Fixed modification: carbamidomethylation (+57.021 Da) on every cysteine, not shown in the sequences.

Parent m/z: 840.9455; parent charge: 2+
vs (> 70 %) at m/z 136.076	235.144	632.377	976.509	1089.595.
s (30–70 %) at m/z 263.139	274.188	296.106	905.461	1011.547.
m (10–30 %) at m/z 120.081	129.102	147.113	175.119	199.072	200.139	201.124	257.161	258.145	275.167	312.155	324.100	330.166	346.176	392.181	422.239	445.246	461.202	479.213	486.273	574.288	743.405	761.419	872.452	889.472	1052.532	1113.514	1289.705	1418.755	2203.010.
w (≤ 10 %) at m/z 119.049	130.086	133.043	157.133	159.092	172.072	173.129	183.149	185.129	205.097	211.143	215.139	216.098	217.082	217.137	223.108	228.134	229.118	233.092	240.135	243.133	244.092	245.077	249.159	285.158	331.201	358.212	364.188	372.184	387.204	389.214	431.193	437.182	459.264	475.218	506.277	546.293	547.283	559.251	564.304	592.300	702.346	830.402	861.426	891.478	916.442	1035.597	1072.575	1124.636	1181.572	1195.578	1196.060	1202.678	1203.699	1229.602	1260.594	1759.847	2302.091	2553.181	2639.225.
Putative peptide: YVESLLSQEPLFQK
ID confidence: 99%
PTMs: none | Formula: C78H121N17O24 | Matched intensity: 62% | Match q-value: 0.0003 | From protein: Acyl-coenzyme A oxidase (NEMVEDRAFT_v1g170851, A7SI32) | Position in protein: 35-48 | Taxon: Nematostella vectensis | Neutral mass: 1679.876 Da | Order taken from the database: Y1-V2, P10-L11, F12-Q13
Peak assignments: F immonium = 120.081, y1-H2O = 129.102, y1-NH3 = 130.086, Y immonium = 136.076, y1 = 147.113, int(SL-CO) = 173.129, int(PL-CO) = 183.149, int(ES-H2O) = 199.072, int(SL) = 201.124, int(PL) = 211.143, int(SQ) = 216.098, int(ES) = 217.082, int(VE) = 229.118, a2 = 235.144, y2-H2O = 257.161, y2-NH3 = 258.145, b2 = 263.139, int(ESL-H2O) = 312.155, int(ESL) = 330.166, int(PLF) = 358.212, a3 = 364.188, b3 = 392.181, y3 = 422.239, y7++ = 445.246, b4-H2O = 461.202, b4 = 479.213, int(PLFQ) = 486.273, a5 = 564.304, b5-H2O = 574.288, b5 = 592.300, y5 = 632.377, y6-H2O = 743.405, y6 = 761.419, y7-NH3 = 872.452, y7 = 889.472, y8 = 976.509, y9-NH3 = 1072.575, y9 = 1089.595, y10 = 1202.678, y11 = 1289.705, y12 = 1418.755

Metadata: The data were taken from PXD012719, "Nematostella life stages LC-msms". Organism: Nematostella vectensis. Proteins were proteolysed with trypsin. The experiment used Q Exactive as its mass spectrometer. Multiply charged fragments may be listed at their singly charged m/z, since the data were charge-deconvoluted.